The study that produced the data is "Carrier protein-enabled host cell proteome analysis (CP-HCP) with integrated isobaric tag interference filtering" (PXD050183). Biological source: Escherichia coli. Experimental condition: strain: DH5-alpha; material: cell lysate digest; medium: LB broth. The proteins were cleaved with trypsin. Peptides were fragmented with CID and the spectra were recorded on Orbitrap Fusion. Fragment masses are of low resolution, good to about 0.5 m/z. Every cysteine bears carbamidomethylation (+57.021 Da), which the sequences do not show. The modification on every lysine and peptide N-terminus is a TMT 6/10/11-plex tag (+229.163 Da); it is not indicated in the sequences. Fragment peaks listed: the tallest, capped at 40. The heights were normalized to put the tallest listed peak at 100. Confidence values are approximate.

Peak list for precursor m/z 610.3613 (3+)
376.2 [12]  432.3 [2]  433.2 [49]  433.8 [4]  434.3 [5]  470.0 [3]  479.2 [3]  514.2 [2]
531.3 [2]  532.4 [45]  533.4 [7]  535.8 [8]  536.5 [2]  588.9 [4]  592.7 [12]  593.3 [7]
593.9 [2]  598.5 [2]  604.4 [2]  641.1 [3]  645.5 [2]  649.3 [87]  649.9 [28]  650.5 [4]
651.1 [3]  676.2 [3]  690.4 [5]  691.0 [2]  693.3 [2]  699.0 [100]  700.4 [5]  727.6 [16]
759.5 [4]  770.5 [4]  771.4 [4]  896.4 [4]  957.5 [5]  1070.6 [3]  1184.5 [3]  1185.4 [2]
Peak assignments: 376.2 is y1+, 433.2 is y2+, 532.4 is y3+, 645.5 is y4+, 759.5 is y5+, 693.3 is b4+, 957.5 is b6+, 479.2 is b6++, 1070.6 is b7+, 535.8 is b7++, 1184.5 is b8+, 592.7 is b8++, 649.3 is b9++, 699.0 is b10++, 727.6 is b11++ or y11-H2O++, 533.4 is y3+ iso1, 1185.4 is b8+ iso1
Proposed peptides:
  QYATTYINIVGK - almost certain, 99%
PTMs: only the fixed ones; Formula: C79[13C]8H139N17[15N]2O23; Precursor mass error: +6.6 ppm; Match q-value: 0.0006; Source protein: Nus factor SuhB (suhB, P0ADG6); Location: 163-174; Taxon: Escherichia coli; Precursor neutral mass: 1828.062 Da